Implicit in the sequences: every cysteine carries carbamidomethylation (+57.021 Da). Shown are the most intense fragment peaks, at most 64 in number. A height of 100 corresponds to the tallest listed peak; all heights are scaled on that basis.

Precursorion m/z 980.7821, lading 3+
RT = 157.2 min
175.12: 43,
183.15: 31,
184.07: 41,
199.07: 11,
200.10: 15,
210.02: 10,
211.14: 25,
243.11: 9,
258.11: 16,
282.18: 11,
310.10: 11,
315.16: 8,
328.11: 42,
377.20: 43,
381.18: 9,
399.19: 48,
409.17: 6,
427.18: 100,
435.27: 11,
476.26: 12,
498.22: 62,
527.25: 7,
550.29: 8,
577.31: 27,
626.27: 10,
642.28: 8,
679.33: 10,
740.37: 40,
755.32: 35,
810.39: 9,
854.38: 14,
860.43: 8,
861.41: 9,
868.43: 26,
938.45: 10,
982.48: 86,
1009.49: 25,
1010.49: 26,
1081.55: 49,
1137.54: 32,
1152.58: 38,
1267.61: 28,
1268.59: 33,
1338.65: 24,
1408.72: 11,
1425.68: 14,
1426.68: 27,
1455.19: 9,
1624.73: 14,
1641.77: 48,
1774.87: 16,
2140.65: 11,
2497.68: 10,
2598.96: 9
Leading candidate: (pyro)-QSEVAQEVNTMVSESADAVNQYTVAMR
Estimated confidence: very high
Modifications: cyclisation to pyroglutamate on the N-terminus | Theoretical neutral mass: 2939.3277 Da | Matched intensity: 68% | Bonds covered: 20 of 26 | Source protein: Apolipoprotein A-IV (APOA4, B5XCQ3) | Protein's organism: Salmo salar | Neutral mass: 2939.324 Da | Order not fixed by the main ion series: Q1-S2, N9-V12, S13-E14, A25-M26
Ion assignments: 427.18 b4, 982.48 y8, 498.22 b5, 1081.55 y9, 1641.77 y15, 399.19 a4, 377.20 y3, 175.12 y1, 328.11 b3, 740.37 y6, 1152.58 y10, 755.32 b7, 1267.61 y11, 577.31 y5, 868.43 y7, 1338.65 y12, 258.11 internal QE, 200.10 internal AQ, 1425.68 y13, 854.38 b8, 1624.73 y15-NH3, 476.26 y4, 310.10 b3-H2O, 199.07 b2, 626.27 b6, 243.11 internal NQ, 315.16 internal VNT, 409.17 b4-H2O

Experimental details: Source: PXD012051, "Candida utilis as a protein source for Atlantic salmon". Sample source (organism): Salmo salar. Sample details: material: blood plasma. The digestion used trypsin. Instrument for these spectra: Q Exactive.